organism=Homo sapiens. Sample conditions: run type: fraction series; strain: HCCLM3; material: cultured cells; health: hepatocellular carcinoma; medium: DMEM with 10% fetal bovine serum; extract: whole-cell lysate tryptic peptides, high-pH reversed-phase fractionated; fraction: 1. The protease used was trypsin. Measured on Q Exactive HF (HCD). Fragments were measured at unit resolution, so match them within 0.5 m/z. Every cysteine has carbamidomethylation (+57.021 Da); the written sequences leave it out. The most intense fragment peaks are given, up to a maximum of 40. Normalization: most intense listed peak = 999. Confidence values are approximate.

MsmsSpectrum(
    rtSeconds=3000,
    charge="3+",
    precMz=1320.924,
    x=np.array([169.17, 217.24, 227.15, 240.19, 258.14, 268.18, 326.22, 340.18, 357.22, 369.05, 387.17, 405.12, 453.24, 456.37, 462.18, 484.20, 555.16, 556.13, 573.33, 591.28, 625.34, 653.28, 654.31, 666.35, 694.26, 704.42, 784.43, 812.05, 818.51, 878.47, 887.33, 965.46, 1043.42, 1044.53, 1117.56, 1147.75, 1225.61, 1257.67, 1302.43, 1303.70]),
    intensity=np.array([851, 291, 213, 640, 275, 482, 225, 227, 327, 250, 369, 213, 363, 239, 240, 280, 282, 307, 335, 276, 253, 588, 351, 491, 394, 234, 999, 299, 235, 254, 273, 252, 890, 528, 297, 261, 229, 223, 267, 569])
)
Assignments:
y4	462.18
y5	591.28
y6	704.42
y7	818.51
y9	1043.42
b7	694.26
b21(2+)	1147.75
y11-18	1225.61
b3-18	258.14
y9 iso1	1044.53
Peptide candidates: {"STSEPAVPPEEAEPHTEPEEQVPVEAEPQNIEDEAK with a sodium ion in place of a proton (+21.982 Da); the site is not settled": 0.40}
Measured neutral mass: 3959.750 Da